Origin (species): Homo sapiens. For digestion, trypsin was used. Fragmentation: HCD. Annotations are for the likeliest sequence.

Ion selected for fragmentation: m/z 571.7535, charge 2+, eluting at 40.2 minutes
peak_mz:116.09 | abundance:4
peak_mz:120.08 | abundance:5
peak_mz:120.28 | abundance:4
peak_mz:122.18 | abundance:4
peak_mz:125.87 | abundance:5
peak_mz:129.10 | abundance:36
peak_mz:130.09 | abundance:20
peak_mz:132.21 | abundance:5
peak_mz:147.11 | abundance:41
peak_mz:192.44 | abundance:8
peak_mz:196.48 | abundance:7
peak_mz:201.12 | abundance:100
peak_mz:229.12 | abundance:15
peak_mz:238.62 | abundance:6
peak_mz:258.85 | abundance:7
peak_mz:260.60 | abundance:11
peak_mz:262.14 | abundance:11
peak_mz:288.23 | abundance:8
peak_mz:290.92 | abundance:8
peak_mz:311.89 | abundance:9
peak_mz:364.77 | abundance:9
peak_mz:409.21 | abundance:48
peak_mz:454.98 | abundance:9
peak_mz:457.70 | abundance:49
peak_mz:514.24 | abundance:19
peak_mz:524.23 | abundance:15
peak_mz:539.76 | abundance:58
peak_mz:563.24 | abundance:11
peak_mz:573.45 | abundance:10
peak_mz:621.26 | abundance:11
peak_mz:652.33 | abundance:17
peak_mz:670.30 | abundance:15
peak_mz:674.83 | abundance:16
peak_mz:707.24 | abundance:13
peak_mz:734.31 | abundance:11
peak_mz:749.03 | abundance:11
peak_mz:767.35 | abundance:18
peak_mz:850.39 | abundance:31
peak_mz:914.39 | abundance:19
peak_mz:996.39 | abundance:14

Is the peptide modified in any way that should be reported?
Yes, it has oxidation on M3.

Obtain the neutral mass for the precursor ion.
It comes to 1141.492 Da, via (m/z − 1.00728) × 2.

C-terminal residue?
K, lysine.

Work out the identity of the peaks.
y1 +K: 147.11
y2 +D: 262.14
y3 +F: 409.21
y4 +D: 524.23
y5 +K: 652.33
y6 +D: 767.35
y7 +M(ox): 914.39
y7 2+: 457.70
y8 2+ +L: 514.24
b2 +DL: 229.12
b6: 734.31
b8 +FD: 996.39
y1-H2O: 129.10
y1-NH3: 130.09
y7-CH4SO: 850.39
b6-CH4SO: 670.30
a2: 201.12
precursor-CH4SO 2+: 539.76
precursor-NH3 2+: 563.24
immonium F: 120.08

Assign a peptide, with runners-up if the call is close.
- DLM(ox)DKDFDK (firm)

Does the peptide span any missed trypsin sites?
The count is 1, after K5.

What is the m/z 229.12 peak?
m/z 229.12 is labelled b2, which refers to the first 2 residues (DL), charge 1+.

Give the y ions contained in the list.
y1, y2, y3, y4, y5, y6, y7 and y8.